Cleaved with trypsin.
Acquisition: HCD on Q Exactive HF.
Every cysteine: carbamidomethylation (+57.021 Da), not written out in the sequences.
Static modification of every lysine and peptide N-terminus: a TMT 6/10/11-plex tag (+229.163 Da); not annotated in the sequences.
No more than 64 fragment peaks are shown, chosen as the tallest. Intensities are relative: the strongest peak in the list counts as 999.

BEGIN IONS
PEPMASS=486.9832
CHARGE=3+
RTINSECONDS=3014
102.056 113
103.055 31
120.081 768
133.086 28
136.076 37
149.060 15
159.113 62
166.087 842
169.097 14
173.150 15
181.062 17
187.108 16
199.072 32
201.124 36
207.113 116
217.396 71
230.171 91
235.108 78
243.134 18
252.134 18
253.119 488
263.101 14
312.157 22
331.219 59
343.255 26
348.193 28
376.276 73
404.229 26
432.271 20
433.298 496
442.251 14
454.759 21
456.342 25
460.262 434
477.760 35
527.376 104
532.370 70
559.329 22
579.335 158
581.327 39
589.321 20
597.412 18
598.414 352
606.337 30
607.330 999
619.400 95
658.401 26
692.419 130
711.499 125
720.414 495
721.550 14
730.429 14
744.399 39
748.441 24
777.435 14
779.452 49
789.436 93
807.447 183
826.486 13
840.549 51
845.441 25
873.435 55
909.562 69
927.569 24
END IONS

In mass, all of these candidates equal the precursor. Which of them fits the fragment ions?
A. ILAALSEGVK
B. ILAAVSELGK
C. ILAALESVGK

C

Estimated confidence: very strong, 99%
Peak labels:
mz,ion
102.056,immonium E
230.171,tag ion
343.255,b1
376.276,y1
433.298,y2
456.342,b2
527.376,b3
532.370,y3
598.414,b4
619.400,y4
711.499,b5
730.429,y5-H2O
748.441,y5
840.549,b6
909.562,b7-H2O
927.569,b7